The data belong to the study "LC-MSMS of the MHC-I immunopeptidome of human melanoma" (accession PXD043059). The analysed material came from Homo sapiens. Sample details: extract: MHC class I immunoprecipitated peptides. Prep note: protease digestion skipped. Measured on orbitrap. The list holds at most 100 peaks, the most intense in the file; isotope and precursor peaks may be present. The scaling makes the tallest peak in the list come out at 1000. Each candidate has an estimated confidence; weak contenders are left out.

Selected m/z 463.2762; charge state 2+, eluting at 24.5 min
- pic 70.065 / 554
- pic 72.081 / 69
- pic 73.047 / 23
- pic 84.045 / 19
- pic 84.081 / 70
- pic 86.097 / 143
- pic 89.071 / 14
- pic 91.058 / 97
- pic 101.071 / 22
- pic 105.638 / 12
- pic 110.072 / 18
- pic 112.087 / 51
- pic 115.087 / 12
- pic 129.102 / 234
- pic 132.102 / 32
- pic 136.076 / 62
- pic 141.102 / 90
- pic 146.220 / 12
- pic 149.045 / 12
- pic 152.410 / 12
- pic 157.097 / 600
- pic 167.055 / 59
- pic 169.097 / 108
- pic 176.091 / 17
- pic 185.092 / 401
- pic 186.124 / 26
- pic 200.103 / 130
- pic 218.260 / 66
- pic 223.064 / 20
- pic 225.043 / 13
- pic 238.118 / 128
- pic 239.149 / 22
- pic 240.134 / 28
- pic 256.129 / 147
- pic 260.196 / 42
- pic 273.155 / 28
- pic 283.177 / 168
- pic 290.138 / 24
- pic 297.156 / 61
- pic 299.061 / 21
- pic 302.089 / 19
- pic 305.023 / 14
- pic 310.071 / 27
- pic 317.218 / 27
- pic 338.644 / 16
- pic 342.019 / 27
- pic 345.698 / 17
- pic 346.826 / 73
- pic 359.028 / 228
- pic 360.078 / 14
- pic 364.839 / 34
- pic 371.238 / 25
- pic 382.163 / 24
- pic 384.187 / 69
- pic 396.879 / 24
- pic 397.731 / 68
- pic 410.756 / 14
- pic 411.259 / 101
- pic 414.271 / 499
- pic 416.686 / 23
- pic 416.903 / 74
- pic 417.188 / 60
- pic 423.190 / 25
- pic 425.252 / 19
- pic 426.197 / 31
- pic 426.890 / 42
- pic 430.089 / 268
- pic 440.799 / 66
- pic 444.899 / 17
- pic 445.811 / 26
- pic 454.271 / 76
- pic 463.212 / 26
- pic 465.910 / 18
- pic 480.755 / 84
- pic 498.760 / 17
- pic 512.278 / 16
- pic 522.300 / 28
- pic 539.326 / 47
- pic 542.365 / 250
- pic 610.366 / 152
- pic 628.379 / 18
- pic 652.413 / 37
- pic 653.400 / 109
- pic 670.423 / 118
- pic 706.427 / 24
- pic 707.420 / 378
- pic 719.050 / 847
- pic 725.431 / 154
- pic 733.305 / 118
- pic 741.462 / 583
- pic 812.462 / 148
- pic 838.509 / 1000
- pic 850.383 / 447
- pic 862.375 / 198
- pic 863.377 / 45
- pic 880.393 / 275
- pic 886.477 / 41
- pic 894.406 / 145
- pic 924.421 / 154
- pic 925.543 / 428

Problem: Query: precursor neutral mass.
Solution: (m/z − 1.00728) × 2 = 924.538 Da.

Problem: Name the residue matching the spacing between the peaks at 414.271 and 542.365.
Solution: The gap amounts to 128.094; the matching residue is lysine (K) at residue mass 128.095.

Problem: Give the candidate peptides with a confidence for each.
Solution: SPAQKPGKL [very strong, 99%]

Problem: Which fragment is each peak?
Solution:
132.10	y1
260.20	y2
317.22	y3
414.27	y4
542.37	y5
670.42	y6
741.46	y7
371.24	y7²⁺
838.51	y8
185.09	b2
256.13	b3
384.19	b4
512.28	b5
397.73	b8²⁺
653.40	y6-NH3
238.12	b3-H2O
157.10	a2
454.27	p-H2O²⁺
925.54	p
141.10	int. PA-CO
169.10	int. PA
186.12	int. GK
200.10	int. AQ
283.18	int. KPG
297.16	int. PAQ
425.25	int. PAQK
522.30	int. PAQKP
70.07	immonium P
84.05	immonium Q-NH3
84.08	immonium K-NH3
86.10	immonium L/I
101.07	immonium Q

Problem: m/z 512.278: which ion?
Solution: m/z 512.278 is identified as b5, representing the first 5 residues (SPAQK), charge 1+.

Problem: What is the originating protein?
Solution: Glutamate receptor-interacting protein 1 (GRIP1, Q9Y3R0), residues 783 to 791.

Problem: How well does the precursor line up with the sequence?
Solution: That is an error of -1.5 ppm, since the calculated m/z is 463.2769.